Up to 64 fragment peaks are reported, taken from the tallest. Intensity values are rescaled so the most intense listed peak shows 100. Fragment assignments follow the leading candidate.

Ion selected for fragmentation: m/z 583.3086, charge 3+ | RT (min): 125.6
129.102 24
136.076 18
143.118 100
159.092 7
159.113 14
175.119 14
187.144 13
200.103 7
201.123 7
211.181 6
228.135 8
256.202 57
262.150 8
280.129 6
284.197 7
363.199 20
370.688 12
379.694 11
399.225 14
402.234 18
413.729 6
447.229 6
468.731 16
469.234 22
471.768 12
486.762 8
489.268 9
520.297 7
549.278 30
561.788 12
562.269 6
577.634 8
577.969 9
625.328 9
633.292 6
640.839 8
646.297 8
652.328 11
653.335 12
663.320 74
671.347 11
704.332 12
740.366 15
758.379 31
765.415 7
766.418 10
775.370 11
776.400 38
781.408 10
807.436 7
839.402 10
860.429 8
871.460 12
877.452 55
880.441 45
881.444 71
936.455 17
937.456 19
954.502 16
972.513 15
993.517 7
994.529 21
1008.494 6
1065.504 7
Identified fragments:
mz,ion
175.119,y1 +R
262.150,y2 +S
363.199,y3 +T
549.278,y4 +W
663.320,y5 +N
776.400,y6 +I
877.452,y7 +T
671.347,b7
758.379,b8 +S
379.694,b8++
871.460,b9 +L
972.513,b10 +T
486.762,b10++
646.297,y5-NH3
860.429,y7-NH3
469.234,b5-NH3
653.335,b7-H2O
740.366,b8-H2O
370.688,b8-H2O++
954.502,b10-H2O
577.634,p-NH3+++
159.092,immonium W
577.969,p-NH3+++ iso1
Best match: KSVGNANSLTINWTSR
Estimated confidence: 99%
Mods: none
Formula: C74H122N24O25
Monoisotopic mass: 1746.9013 Da
Share of listed intensity explained: 40%
Cleavages seen: 9 of 15
Observed mass: 1746.904 Da
Order not shown by the fragments: K1-N7

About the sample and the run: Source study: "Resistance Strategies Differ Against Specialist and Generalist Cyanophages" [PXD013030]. Recorded for this sample: organism: Synechococcus; treatment: cyanophage infection. The protease here was trypsin. Tandem mass spectra were obtained on Q Exactive by means of HCD fragmentation.